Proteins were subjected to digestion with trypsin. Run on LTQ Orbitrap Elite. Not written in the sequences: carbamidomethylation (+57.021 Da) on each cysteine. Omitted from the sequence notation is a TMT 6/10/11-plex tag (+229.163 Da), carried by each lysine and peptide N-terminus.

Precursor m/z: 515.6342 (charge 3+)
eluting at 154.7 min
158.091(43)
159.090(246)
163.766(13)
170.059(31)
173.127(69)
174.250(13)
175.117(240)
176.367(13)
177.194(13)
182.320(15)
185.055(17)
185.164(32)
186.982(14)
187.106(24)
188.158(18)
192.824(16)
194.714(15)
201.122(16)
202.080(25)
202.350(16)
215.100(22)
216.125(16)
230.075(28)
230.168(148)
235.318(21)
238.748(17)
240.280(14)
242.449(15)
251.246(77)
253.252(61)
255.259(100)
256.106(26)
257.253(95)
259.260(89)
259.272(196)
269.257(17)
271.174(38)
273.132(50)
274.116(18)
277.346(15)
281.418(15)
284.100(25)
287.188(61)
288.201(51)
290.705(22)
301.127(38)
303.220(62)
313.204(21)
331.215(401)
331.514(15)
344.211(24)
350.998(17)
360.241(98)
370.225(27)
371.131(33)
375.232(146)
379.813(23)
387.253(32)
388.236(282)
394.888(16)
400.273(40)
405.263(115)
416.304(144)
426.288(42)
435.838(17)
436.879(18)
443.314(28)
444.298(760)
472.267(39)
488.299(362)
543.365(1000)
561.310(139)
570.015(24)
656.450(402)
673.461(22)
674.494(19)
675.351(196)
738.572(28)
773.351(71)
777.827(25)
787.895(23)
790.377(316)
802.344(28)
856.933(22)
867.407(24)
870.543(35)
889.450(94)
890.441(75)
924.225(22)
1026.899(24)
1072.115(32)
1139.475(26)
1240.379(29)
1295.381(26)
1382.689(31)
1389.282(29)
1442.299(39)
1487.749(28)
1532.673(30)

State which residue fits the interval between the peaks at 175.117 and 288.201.
Peak-to-peak difference 113.084; matches leucine or isoleucine (L/I), residue mass 113.084.

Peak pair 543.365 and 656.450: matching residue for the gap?
The residue matching the gap of 113.085 is leucine or isoleucine (L/I), residue mass 113.084.

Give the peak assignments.
175.117: y1+ | 288.201: y2+ | 375.232: y3+ | 561.310: y4+ | 675.351: y5+ | 790.377: y6+ | 889.450: y7+ | 331.215: b1+ | 444.298: b2+ | 543.365: b3+ | 656.450: b4+ | 870.543: b6+ | 158.091: y1-NH3+ | 271.174: y2-NH3+ | 773.351: y6-NH3+ | 426.288: b2-H2O+ | 303.220: a1+ | 416.304: a2+ | 173.127: SL-CO internal | 187.106: VD-CO internal | 201.122: SL internal | 202.080: DN-CO internal | 215.100: VD internal | 230.075: DN internal | 256.106: WS-H2O internal | 273.132: NW-CO internal | 274.116: WS internal | 301.127: NW internal | 159.090: imm W | 230.168: whole tag

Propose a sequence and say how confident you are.
TLVLVDNWSLR
Confidence in the match: near certain, 99%

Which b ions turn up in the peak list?
b1, b2, b3, b4 and b6.

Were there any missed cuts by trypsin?
None present.

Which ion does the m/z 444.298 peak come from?
Ion: b2+. m/z: 444.298. Corresponds to the first 2 residues (TL), charge 1+.